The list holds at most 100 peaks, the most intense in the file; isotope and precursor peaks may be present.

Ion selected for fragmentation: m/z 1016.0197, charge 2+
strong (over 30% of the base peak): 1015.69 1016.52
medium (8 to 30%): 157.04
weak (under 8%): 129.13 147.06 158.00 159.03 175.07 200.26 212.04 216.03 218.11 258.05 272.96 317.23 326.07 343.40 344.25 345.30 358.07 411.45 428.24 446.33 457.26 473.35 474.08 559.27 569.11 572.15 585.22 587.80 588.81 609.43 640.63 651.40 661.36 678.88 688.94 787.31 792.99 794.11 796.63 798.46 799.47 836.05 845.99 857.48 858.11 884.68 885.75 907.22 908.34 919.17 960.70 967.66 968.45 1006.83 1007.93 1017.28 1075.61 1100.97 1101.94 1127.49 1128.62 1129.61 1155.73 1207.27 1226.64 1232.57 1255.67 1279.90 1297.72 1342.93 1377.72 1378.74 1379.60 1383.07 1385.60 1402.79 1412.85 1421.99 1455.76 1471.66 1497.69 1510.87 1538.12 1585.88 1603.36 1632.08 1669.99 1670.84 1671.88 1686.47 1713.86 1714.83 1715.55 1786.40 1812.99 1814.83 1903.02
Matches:
1. SQGAIQGRPPYAASAEEVAK as its M+1 isotope: 90%
2. QSETIEQLERKLANEDK: 5%
More than one peptide fits the precursor and some of the fragments.
Modifications: none
Theoretical neutral mass: 2029.0229 Da
Share of listed intensity explained: 16%
Bond coverage: 14 of 19
Observed mass: 2030.025 Da (M+1 peak)
Stretches of unproven order: S1-Q2, G7-R8, P9-Y11, S14-A15
Peak labels under the best match: 147.06 y1+, 218.11 y2+, 317.23 y3+, 446.33 y4+, 1232.57 y12+, 1814.83 y18+, 216.03 b2+, 272.96 b3+, 344.25 b4+, 457.26 b5+, 585.22 b6+, 798.46 b8+, 1155.73 b11+, 1226.64 b12+, 1297.72 b13+, 1455.76 b15+, 792.99 b16++, 1713.86 b17+, 1812.99 b18+, 129.13 y1-H2O+, 200.26 y2-H2O+, 428.24 y4-H2O+, 326.07 b4-H2O+, 1127.49 a11+, 1006.83 precursor-H2O++, 799.47 b8+ 13C, 1714.83 b17+ 13C

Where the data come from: In terms of species, the sample is from Mus musculus. The study seeks binding partners of the synaptic protein CTNND2 (delta-catenin) in developing synapses. Synaptic membrane fractions from postnatal day 15 mouse brains were immunoprecipitated with an anti-CTNND2 antibody or control rabbit IgG, and the bound proteins were identified by LC-MS/MS. Conditions of this sample: strain: Swiss; material: brain synaptic membrane fraction; time: postnatal day 15. The protease used was trypsin. The measurements used Orbitrap Fusion as the mass spectrometer and HCD for fragmentation. Fragment m/z values are accurate only to about 0.5.